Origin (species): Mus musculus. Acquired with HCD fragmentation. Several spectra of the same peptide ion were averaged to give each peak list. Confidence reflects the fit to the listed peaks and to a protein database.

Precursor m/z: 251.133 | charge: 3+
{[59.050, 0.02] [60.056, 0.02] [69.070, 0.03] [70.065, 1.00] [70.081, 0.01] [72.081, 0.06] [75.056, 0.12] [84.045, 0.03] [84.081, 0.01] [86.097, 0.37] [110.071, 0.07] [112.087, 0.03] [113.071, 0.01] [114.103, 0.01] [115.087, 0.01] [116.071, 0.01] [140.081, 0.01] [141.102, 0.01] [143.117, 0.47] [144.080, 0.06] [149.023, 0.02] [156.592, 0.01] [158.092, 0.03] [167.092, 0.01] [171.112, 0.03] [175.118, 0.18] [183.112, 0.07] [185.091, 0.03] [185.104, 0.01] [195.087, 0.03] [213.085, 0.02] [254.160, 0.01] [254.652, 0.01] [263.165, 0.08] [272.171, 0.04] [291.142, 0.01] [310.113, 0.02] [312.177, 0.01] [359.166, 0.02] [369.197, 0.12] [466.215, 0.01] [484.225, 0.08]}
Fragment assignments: {"70.065": "imm. P", "143.117": "a2", "86.097": "imm. L/I", "175.118": "y1", "369.197": "y3", "484.225": "y4", "110.071": "imm. H", "185.091": "internal PD-CO", "112.087": "imm. R-NH3", "195.087": "internal GH", "158.092": "y1-NH3", "171.112": "b2", "213.085": "internal PD", "310.113": "internal DGH", "291.142": "y5²⁺", "312.177": "y2", "185.104": "y3²⁺", "156.592": "y2²⁺", "167.092": "internal GH-CO", "466.215": "y4-H2O"}
Match: GIPDGHR
Certainty: 0.99
Modifications: none; Elemental formula: C31H50N12O10; Monoisotopic mass: 750.3773 Da; Intensity explained: 79%